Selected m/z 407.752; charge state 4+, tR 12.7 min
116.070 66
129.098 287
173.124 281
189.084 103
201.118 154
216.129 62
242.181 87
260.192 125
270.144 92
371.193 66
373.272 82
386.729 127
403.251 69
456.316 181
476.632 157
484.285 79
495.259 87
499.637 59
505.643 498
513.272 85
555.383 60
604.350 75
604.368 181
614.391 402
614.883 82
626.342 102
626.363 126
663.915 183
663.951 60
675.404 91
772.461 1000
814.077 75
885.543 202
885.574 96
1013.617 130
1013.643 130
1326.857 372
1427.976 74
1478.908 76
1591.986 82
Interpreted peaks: 260.192: y(2), 604.368: y(5), 675.404: y(6), 772.461: y(7), 386.729: y(7)(2+), 885.543: y(8), 1013.643: y(9), 614.391: y(11)(2+), 1326.857: y(12), 663.915: y(12)(2+), 476.632: y(13)(3+), 505.643: y(14)(3+), 201.118: b(2), 484.285: b(5)-18, 173.124: a(2), 403.251: prec-18(4+), 189.084: internal ST, 456.316: internal TIKI, 513.272: internal PASKE, 626.342: internal PASKEL, 614.883: y(11)(2+) isotope
Sequence: LSTVTIKIPASKELK (confidence 0.99)
Molecular formula: C74H134N18O22
Calculated mass: 1626.9920 Da
Cleavages seen: 10 of 14
Protein match: Complement C3 (C3, Q2UVX4)
Location: 83-97
Protein's organism: Bos taurus
Observed mass: 1626.979 Da
Order not shown by the fragments: T5-I6, S11-E13, L14-K15

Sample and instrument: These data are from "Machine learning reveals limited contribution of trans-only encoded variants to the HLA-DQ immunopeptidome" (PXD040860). Taxonomy: Homo sapiens. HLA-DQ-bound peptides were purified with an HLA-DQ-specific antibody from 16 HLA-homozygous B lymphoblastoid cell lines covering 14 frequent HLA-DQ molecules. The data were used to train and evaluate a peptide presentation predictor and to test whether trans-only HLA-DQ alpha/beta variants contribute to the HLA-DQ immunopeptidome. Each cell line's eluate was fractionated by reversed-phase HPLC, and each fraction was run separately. Sample details: run type: fraction series; strain: IHW09060; material: HLA-homozygous B lymphoblastoid cells; medium: RPMI with 15% fetal bovine serum and sodium pyruvate; extract: HLA-DQ-bound peptides (SPVL3 antibody affinity eluate); fraction: RP-HPLC fraction 20. The peptides went into the measurement without being digested by a protease. Instrument used: TripleTOF 5600.